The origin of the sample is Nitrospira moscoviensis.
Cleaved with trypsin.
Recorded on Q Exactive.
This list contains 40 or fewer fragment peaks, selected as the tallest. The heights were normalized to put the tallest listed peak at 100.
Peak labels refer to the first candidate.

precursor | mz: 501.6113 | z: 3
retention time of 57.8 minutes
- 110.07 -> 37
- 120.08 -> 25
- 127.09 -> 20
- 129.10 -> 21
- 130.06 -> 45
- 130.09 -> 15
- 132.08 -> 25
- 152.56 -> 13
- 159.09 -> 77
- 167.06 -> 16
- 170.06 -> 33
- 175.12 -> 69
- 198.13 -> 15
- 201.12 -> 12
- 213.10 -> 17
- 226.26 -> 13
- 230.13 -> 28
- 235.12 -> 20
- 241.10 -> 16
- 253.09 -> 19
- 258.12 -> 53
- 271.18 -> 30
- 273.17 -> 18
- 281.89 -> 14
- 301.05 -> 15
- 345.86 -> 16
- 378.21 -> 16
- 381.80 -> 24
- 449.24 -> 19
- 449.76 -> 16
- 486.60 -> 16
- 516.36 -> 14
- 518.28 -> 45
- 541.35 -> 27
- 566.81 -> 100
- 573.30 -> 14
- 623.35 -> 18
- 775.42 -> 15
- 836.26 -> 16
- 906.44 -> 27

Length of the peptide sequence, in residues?
Residue count: 12.

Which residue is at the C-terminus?
R (arginine).

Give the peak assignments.
175.12 y1
541.35 y4
271.18 y4 2+
449.76 y7 2+
518.28 y8 2+
566.81 y9 2+
378.21 y9 3+
623.35 y10 2+
258.12 b2
230.13 a2
235.12 int PH
253.09 int HD
110.07 immonium H
159.09 immonium W

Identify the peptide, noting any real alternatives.
WALPHDLEPLRR (firm, 99%)